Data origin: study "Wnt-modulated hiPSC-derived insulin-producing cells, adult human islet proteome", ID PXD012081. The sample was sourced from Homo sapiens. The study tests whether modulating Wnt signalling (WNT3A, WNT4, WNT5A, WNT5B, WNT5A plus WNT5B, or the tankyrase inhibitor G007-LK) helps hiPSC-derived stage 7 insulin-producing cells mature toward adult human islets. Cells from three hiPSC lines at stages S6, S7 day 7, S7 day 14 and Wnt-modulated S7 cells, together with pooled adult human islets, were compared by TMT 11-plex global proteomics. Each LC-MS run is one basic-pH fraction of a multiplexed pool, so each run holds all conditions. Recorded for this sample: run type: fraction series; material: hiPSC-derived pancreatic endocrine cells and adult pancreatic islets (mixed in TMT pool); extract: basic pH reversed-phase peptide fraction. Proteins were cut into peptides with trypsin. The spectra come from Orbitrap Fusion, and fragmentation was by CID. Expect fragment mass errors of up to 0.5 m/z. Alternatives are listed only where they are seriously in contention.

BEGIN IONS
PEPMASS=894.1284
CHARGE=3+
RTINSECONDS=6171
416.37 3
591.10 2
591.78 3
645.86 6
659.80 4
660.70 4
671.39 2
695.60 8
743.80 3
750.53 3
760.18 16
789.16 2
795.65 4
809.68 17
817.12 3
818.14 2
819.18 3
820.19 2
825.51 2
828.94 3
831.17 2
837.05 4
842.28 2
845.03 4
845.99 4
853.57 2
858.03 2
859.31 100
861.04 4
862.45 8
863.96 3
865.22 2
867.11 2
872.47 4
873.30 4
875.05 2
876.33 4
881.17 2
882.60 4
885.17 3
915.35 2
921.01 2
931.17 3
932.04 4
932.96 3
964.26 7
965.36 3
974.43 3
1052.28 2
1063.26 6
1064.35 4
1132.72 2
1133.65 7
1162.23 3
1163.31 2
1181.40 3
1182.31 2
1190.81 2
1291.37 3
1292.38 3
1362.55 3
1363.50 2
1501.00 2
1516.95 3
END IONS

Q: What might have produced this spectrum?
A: [TMT6plex]-ALGISPFHEHAEVVFTANDSGPR
Conf.: high
Other candidates: none

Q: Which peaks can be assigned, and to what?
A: 659.80 is b10^2, 671.39 is b5, 760.18 is b12^2, 809.68 is b13^2, 817.12 is y8, 818.14 is y8 M+1, 859.31 is b14^2, 915.35 is b7, 964.26 is y9, 965.36 is y9 M+1, 1063.26 is y10, 1064.35 is y10 M+1, 1291.37 is y12, 1362.55 is y13, 1363.50 is y13 M+1

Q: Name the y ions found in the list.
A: y8, y9, y10, y12 and y13.

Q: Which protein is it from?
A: Transthyretin (TTR, P02766), residues 101 to 123.